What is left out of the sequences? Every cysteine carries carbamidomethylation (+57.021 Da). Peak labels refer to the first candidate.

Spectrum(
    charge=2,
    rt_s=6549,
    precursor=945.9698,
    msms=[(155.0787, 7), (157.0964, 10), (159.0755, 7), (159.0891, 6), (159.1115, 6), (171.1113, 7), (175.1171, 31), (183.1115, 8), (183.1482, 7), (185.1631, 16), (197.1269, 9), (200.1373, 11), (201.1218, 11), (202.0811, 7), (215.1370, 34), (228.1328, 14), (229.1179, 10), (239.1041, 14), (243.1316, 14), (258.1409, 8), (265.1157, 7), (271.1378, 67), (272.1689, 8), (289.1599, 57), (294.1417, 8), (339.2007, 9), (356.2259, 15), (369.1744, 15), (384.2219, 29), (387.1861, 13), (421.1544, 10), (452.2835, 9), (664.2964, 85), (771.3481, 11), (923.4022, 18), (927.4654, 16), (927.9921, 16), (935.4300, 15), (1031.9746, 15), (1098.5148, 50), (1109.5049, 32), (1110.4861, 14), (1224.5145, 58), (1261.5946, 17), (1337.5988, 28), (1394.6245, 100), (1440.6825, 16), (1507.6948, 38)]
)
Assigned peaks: 157.0964: b2, 171.1113: internal-LG, 175.1171: y1, 200.1373: internal-NL-CO, 201.1218: internal-ID-CO, 228.1328: internal-NL, 229.1179: internal-ID, 271.1378: b3, 289.1599: y2, 356.2259: a4, 384.2219: b4, 664.2964: y5, 923.4022: y7, 1109.5049: y9, 1224.5145: y10, 1337.5988: y11, 1394.6245: y12, 1507.6948: y13
Best candidate: GVNLLGIDSVMQPYDNR 0.99
PTMs: none | Theoretical neutral mass: 1889.9305 Da | Precursor mass error: -2.9 ppm | Explained intensity: 61% | Bond coverage: 11 of 16 | Precursor neutral mass: 1889.925 Da | Stretches of unproven order: G1-V2, S9-V10, M11-Q12, P13-D15

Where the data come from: Enzyme: trypsin. Analysis was carried out on Q Exactive.